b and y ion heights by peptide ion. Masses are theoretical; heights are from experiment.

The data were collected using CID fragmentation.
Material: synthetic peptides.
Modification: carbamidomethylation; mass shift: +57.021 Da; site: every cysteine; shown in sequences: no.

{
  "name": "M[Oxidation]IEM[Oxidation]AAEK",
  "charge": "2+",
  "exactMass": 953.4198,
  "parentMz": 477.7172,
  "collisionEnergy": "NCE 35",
  "x": [147.113, 209.618, 261.127, 276.155, 283.136, 347.193, 390.169, 404.199, 418.230, 537.205, 565.265, 608.242, 679.279, 694.308, 807.392, 808.322],
  "I": [5, 1, 20, 9, 3, 9, 12, 5, 11, 4, 20, 5, 9, 100, 11, 14],
  "ann": ["y1", "y4++", "b2", "y2", "y5++", "y3", "b3", "y7++", "y4", "b4", "y5", "b5", "b6", "y6", "y7", "b7"]
}

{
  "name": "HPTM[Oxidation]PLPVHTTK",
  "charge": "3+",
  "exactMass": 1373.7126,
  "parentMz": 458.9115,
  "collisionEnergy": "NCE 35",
  "x": [147.113, 175.108, 235.119, 242.105, 243.637, 248.160, 290.631, 336.167, 341.698, 347.173, 349.208, 395.699, 398.240, 445.234, 446.766, 483.202, 486.267, 513.763, 520.284, 564.287, 570.808, 580.255, 585.336, 614.811, 619.334, 682.388, 693.339, 795.472, 889.460, 892.525],
  "I": [1, 1, 4, 4, 1, 1, 20, 1, 10, 24, 1, 1, 2, 1, 7, 52, 2, 2, 1, 1, 2, 3, 1, 2, 19, 100, 4, 1, 1, 1],
  "ann": ["y1", "y3++", "b2", "b4++", "y4++", "y2", "b5++", "b3", "y6++", "b6++", "y3", "b7++", "y7++", "b8++", "y8++", "b4", "y4", "b9++", "y9++", "b10++", "y10++", "b5", "y5", "b11++", "y11++", "y6", "b6", "y7", "b8", "y8"]
}

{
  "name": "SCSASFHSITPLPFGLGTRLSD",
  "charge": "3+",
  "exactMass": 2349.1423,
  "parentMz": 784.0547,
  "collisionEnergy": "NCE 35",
  "x": [221.077, 248.070, 296.158, 334.161, 335.102, 381.211, 389.153, 406.139, 432.669, 483.256, 489.211, 490.262, 493.171, 531.783, 539.735, 588.261, 588.325, 591.310, 636.851, 640.240, 644.803, 648.331, 687.375, 693.330, 743.917, 761.415, 766.864, 777.298, 787.433, 795.375, 818.437, 851.917, 855.962, 864.331, 880.427, 929.497, 930.951, 965.505, 973.013, 977.415, 1009.002, 1062.558, 1078.462, 1109.060, 1132.062, 1175.515, 1175.642, 1272.695, 1288.599, 1373.742, 1532.720],
  "I": [1, 1, 1, 3, 2, 2, 2, 2, 2, 3, 3, 10, 4, 56, 8, 8, 8, 10, 28, 5, 33, 33, 25, 21, 9, 28, 100, 2, 1, 9, 17, 36, 7, 3, 11, 9, 12, 10, 7, 14, 16, 58, 25, 3, 2, 3, 3, 5, 26, 1, 1],
  "ann": ["y2", "b2", "y5++", "y3", "b3", "y7++", "b7++", "b4", "b8++", "y9++", "b9++", "y4", "b5", "y10++", "b10++", "b11++", "y11++", "y5", "y12++", "b6", "b12++", "y6", "y13++", "b13++", "y14++", "y7", "b14++", "b7", "y15++", "b15++", "y8", "b16++", "y16++", "b8", "b17++", "y17++", "b18++", "y9", "y18++", "b9", "b19++", "y10", "b10", "b21++", "y21++", "b11", "y11", "y12", "b12", "y13", "b14"]
}

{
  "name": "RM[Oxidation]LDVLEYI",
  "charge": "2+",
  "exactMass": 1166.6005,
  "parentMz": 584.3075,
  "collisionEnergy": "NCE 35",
  "x": [295.165, 304.144, 316.165, 372.707, 417.228, 424.208, 437.229, 518.760, 532.255, 537.292, 631.323, 636.360, 744.407, 751.387, 864.471, 873.450, 1036.513],
  "I": [29, 1, 1, 1, 1, 4, 5, 100, 1, 5, 5, 1, 11, 1, 1, 60, 10],
  "ann": ["y2", "b2", "b5++", "b6++", "b3", "y3", "b7++", "b8++", "b4", "y4", "b5", "y5", "b6", "y6", "y7", "b7", "b8"]
}

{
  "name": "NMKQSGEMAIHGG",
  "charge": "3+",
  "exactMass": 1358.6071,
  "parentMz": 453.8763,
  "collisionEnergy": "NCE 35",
  "x": [133.061, 227.624, 246.091, 270.120, 293.144, 295.142, 323.652, 357.666, 374.186, 383.204, 386.176, 388.174, 429.692, 454.241, 489.213, 493.722, 502.244, 545.755, 557.769, 585.281, 589.276, 614.284, 623.289, 646.298, 714.324, 771.345, 775.340, 858.377, 906.381, 977.418, 986.436, 1090.502],
  "I": [1, 3, 11, 22, 25, 2, 4, 3, 9, 30, 2, 37, 3, 1, 19, 2, 3, 3, 100, 46, 3, 8, 12, 4, 6, 1, 20, 1, 1, 1, 1, 1],
  "ann": ["y2", "y5++", "b2", "y3", "y6++", "b5++", "b6++", "y7++", "b3", "y4", "y8++", "b7++", "y9++", "y5", "b9++", "y10++", "b4", "b10++", "y11++", "y6", "b5", "b11++", "y12++", "b6", "y7", "y8", "b7", "y9", "b8", "b9", "y10", "b10"]
}

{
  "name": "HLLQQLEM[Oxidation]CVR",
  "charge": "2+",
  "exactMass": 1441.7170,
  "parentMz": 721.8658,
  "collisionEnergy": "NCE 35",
  "x": [251.150, 274.187, 364.234, 412.194, 434.218, 476.223, 492.293, 505.260, 540.252, 581.253, 585.276, 596.794, 620.352, 634.810, 653.336, 710.296, 733.436, 823.380, 862.478, 951.439, 1009.514, 1079.497, 1169.544, 1192.581, 1268.613, 1305.665],
  "I": [47, 2, 10, 1, 9, 1, 15, 1, 2, 18, 1, 2, 14, 1, 9, 28, 7, 24, 18, 29, 9, 40, 3, 100, 10, 9],
  "ann": ["b2", "y2", "b3", "y6++", "y3", "y7++", "b4", "b8++", "y8++", "y4", "b9++", "y9++", "b5", "b10++", "y10++", "y5", "b6", "y6", "b7", "y7", "b8", "y8", "b9", "y9", "b10", "y10"]
}

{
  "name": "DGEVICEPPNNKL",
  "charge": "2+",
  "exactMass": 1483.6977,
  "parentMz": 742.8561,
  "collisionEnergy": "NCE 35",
  "x": [260.197, 302.098, 374.240, 401.167, 406.219, 486.234, 488.283, 514.251, 542.776, 585.336, 592.311, 674.281, 677.309, 682.388, 685.343, 803.324, 811.431, 900.377, 971.461, 997.430, 1084.546, 1111.472, 1183.614, 1225.515, 1353.610],
  "I": [3, 11, 4, 19, 1, 6, 2, 23, 4, 19, 8, 14, 13, 100, 8, 63, 18, 5, 54, 2, 34, 7, 7, 8, 1],
  "ann": ["y2", "b3", "y3", "b4", "y7++", "y8++", "y4", "b5", "y9++", "y5", "y10++", "b6", "b12++", "y6", "y12++", "b7", "y7", "b8", "y8", "b9", "y9", "b10", "y10", "b11", "b12"]
}

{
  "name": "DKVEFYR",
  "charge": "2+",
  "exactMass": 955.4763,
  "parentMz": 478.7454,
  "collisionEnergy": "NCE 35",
  "x": [175.119, 236.624, 244.129, 310.158, 338.182, 343.198, 357.184, 391.690, 421.232, 472.240, 485.251, 614.293, 619.309, 713.362, 782.372, 841.457],
  "I": [3, 1, 20, 1, 5, 24, 1, 1, 69, 4, 16, 79, 1, 100, 2, 1],
  "ann": ["y1", "b4++", "b2", "b5++", "y2", "b3", "y5++", "b6++", "y6++", "b4", "y3", "y4", "b5", "y5", "b6", "y6"]
}

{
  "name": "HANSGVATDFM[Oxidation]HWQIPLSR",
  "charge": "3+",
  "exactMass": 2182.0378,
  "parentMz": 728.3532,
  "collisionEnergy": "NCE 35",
  "x": [209.103, 262.151, 293.190, 323.146, 357.219, 375.235, 410.178, 427.194, 450.259, 467.200, 472.288, 500.728, 518.788, 566.268, 574.245, 585.372, 592.306, 637.305, 642.775, 665.840, 713.430, 723.353, 735.815, 738.353, 773.877, 799.844, 809.396, 853.380, 856.386, 858.930, 899.510, 1000.448, 1004.970, 1036.569, 1147.484, 1183.604, 1284.543, 1330.672, 1445.699, 1617.784],
  "I": [9, 6, 2, 6, 3, 4, 3, 3, 8, 6, 100, 5, 37, 22, 3, 38, 12, 20, 24, 48, 75, 1, 8, 7, 15, 57, 36, 47, 78, 12, 93, 16, 7, 20, 21, 5, 3, 5, 1, 1],
  "ann": ["b2", "y2", "y5++", "b3", "y6++", "y3", "b4", "b9++", "y7++", "b5", "y4", "b10++", "y8++", "b6", "b11++", "y5", "y9++", "b7", "b12++", "y10++", "y6", "y11++", "b13++", "b8", "y12++", "b14++", "y13++", "b9", "b15++", "y14++", "y7", "b10", "b18++", "y8", "b11", "y9", "b12", "y10", "y11", "y13"]
}

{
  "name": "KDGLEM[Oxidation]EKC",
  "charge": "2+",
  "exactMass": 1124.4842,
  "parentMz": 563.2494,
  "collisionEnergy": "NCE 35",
  "x": [179.048, 244.129, 272.142, 292.114, 301.151, 307.143, 345.660, 356.636, 410.181, 413.178, 414.235, 436.186, 441.688, 474.229, 543.277, 583.221, 712.264, 819.355, 825.348, 882.370, 947.450, 997.396],
  "I": [100, 8, 3, 7, 1, 97, 1, 2, 1, 1, 2, 3, 1, 3, 11, 9, 5, 15, 1, 13, 28, 17],
  "ann": ["y1", "b2", "b5++", "y4++", "b3", "y2", "b6++", "y5++", "b7++", "y6++", "b4", "y3", "y7++", "b8++", "b5", "y4", "y5", "b7", "y6", "y7", "b8", "y8"]
}

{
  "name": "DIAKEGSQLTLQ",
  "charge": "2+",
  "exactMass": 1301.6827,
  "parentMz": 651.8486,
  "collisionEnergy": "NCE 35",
  "x": [229.118, 260.160, 300.155, 307.661, 361.208, 415.206, 428.250, 471.748, 474.292, 502.275, 522.272, 537.793, 557.293, 578.814, 594.335, 602.351, 614.314, 689.383, 701.346, 746.404, 829.405, 875.447, 942.489, 1003.542, 1043.537, 1074.579, 1156.621],
  "I": [8, 29, 7, 1, 24, 1, 11, 2, 40, 2, 12, 45, 12, 9, 4, 11, 16, 12, 10, 13, 48, 26, 62, 20, 58, 14, 100],
  "ann": ["b2", "y2", "b3", "b6++", "y3", "b8++", "b4", "b9++", "y4", "y9++", "b10++", "y10++", "b5", "b11++", "y11++", "y5", "b6", "y6", "b7", "y7", "b8", "y8", "b9", "y9", "b10", "y10", "b11"]
}

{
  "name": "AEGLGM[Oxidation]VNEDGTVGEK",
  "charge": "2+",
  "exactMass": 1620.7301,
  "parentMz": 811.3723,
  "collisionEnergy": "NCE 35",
  "x": [258.108, 276.155, 333.177, 371.193, 428.214, 432.245, 524.251, 533.293, 575.249, 590.314, 597.769, 626.280, 674.318, 682.822, 705.341, 711.332, 775.854, 788.361, 834.384, 917.403, 948.427, 1032.430, 1047.495, 1089.452, 1190.499, 1194.531, 1251.552, 1289.568, 1346.589, 1364.636, 1421.658, 1475.632, 1550.700],
  "I": [9, 2, 22, 5, 2, 11, 1, 4, 8, 29, 4, 11, 18, 15, 29, 84, 7, 8, 24, 7, 100, 15, 57, 3, 4, 20, 76, 12, 1, 1, 5, 6, 1],
  "ann": ["b3", "y2", "y3", "b4", "b5", "y4", "y10++", "y5", "b6", "y6", "y11++", "y12++", "b7", "y13++", "y7", "y14++", "y15++", "b8", "y8", "b9", "y9", "b10", "y10", "b11", "b12", "y11", "y12", "b13", "b14", "y13", "y14", "b15", "y15"]
}

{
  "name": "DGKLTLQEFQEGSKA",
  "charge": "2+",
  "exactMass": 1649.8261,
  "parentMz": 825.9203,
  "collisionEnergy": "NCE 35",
  "x": [301.151, 305.182, 362.203, 414.235, 443.237, 448.211, 491.246, 512.241, 515.282, 568.783, 619.305, 619.307, 628.366, 645.322, 673.833, 675.849, 717.349, 739.896, 756.425, 766.373, 768.407, 781.396, 885.468, 895.416, 1023.474, 1032.536, 1136.558, 1160.595, 1237.606, 1289.637, 1346.659, 1350.690, 1433.691, 1478.785],
  "I": [4, 2, 8, 20, 2, 1, 9, 2, 11, 1, 7, 7, 21, 1, 1, 3, 2, 17, 14, 26, 100, 13, 11, 34, 41, 10, 34, 11, 58, 15, 3, 28, 11, 1],
  "ann": ["b3", "y3", "y4", "b4", "b8++", "y8++", "y5", "y9++", "b5", "y10++", "y6", "y11++", "b6", "b11++", "b12++", "y12++", "b13++", "y13++", "b7", "y7", "y14++", "b14++", "b8", "y8", "y9", "b9", "y10", "b10", "y11", "b11", "b12", "y12", "b13", "y13"]
}